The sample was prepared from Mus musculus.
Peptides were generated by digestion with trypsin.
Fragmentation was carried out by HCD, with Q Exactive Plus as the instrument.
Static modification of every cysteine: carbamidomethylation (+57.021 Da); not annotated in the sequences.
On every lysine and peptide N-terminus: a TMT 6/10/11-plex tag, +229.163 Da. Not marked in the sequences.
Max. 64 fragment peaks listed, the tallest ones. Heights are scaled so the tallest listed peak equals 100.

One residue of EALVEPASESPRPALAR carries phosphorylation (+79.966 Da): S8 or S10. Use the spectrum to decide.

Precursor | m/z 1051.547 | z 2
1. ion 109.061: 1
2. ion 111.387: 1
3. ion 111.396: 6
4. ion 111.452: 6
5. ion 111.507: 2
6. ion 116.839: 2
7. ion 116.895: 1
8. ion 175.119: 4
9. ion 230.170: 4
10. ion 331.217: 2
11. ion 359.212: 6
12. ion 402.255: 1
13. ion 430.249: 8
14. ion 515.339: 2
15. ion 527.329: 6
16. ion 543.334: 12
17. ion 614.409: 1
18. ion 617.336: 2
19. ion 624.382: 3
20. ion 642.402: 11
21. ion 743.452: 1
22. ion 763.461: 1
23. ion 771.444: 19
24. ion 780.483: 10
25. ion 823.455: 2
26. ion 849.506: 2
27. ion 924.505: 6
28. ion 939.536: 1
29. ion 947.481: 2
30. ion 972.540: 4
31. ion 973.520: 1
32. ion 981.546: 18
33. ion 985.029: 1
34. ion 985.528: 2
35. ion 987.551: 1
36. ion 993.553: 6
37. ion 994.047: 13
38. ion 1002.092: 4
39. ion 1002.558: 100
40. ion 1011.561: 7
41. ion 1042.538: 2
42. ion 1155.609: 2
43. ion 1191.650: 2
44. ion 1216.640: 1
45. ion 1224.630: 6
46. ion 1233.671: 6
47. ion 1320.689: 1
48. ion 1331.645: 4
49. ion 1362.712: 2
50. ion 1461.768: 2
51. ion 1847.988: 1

Ion(s) y8 at 947.481 and b9 at 1155.609: match for S10, no match for S8. Site assignment: S10 (EALVEPASES(+79.97)PRPALAR).

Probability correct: 99%
Peak labels:
ion	m/z
y1	175.12
whole tag	230.17
a1	331.22
b1	359.21
a2	402.26
b2	430.25
a3	515.34
y5	527.33
b3	543.33
a4	614.41
y12-H3PO4 2+	617.34
b4	642.40
a5	743.45
y7-NH3	763.46
b5	771.44
y7	780.48
y8-H3PO4	849.51
b7	939.54
y8	947.48
p-H3PO4 2+	1002.56
p-H2O 2+	1042.54
b9	1155.61
b10-H3PO4	1224.63
y12-H3PO4	1233.67
y12	1331.65
y13-H3PO4	1362.71
y14-H3PO4	1461.77